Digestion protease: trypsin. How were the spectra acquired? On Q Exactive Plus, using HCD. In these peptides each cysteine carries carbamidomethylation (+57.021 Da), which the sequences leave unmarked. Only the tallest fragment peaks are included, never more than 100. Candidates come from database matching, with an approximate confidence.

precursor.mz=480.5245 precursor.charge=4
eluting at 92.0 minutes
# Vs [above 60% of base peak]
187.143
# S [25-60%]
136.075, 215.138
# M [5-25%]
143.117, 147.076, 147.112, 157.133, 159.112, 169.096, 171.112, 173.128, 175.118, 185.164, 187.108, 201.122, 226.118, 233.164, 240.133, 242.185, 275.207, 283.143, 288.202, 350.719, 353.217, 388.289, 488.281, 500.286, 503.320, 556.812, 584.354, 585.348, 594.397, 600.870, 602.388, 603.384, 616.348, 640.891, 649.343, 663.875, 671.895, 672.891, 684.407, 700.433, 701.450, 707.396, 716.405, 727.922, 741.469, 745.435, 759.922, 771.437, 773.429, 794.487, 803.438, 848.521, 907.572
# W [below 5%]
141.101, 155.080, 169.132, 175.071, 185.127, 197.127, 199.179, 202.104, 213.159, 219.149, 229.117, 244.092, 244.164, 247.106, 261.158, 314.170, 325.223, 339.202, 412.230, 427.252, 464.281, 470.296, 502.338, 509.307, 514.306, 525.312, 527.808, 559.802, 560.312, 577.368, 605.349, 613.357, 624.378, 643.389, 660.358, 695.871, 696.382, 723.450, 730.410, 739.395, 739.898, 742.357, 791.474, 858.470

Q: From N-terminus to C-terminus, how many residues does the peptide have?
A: Its length is 18 residues.

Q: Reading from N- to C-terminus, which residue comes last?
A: Lysine (K)

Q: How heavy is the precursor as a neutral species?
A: 1918.069 Da = 4 × (m/z − 1.00728).

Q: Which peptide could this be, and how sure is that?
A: {"TLVSSSLIDRVVAAM[+15.9949]GRK": 0.99}

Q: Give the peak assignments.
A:
y1	147.112
y6	649.343
y10^2+	559.802
y11^2+	616.348
y12^2+	672.891
y13^2+	716.405
y14^2+	759.922
y15^2+	803.438
b2	215.138
y5-CH4SO	514.306
y6-CH4SO	585.348
y10-CH4SO^2+	527.808
y12-CH4SO^2+	640.891
y13-CH4SO^2+	684.407
y13-H2O^2+	707.396
y14-CH4SO^2+	727.922
y15-CH4SO^2+	771.437
b2-H2O	197.127
a2	187.143

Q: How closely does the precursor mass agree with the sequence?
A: m/z calculated: 480.5240. Resulting error: +1.0 ppm.

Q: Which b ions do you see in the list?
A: b2.